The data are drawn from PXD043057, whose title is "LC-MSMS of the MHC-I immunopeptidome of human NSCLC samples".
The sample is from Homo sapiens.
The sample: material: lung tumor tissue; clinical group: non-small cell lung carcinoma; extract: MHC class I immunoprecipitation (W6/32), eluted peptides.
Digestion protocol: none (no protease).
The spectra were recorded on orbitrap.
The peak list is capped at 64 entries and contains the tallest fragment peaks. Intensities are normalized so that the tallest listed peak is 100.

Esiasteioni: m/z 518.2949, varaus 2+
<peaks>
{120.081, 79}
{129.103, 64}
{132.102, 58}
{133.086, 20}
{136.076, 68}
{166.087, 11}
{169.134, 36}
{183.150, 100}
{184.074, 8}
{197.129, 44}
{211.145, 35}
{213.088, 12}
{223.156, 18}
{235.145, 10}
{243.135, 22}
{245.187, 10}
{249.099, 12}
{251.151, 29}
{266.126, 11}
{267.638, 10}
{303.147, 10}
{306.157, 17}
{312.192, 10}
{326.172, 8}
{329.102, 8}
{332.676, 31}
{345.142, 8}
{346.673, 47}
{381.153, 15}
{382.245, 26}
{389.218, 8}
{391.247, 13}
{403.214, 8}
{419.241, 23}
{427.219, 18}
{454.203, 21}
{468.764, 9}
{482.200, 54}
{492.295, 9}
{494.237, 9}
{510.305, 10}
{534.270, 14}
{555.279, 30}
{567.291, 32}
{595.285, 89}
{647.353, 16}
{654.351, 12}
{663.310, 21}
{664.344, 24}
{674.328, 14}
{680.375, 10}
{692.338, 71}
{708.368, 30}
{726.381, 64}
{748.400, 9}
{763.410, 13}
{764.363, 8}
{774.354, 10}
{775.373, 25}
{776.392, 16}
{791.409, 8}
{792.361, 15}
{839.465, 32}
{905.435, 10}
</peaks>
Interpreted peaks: 132.102 [y1 +L], 245.187 [y2 +I], 382.245 [y3 +H], 510.305 [y4 +Q], 726.381 [y6 +TD], 839.465 [y7 +I], 468.764 [y8^2+ +P], 197.129 [b2 +VP], 654.351 [b6], 791.409 [b7 +H], 492.295 [y4-H2O], 708.368 [y6-H2O], 169.134 [a2], 763.410 [a7], 312.192 [int(PIT)], 345.142 [int(TDQ)], 381.153 [int(DQH)], 427.219 [int(PITD)], 482.200 [int(TDQH)], 494.237 [int(DQHI)], 555.279 [int(PITDQ)], 692.338 [int(PITDQH)]
ID: VPITDQHIL (0.99)
Error: -0.8 ppm
Protein match: Endoribonuclease ZC3H12A (ZC3H12A, Q5D1E8)
Measured neutral mass: 1034.575 Da
Order not fixed by the main ion series: T4-D5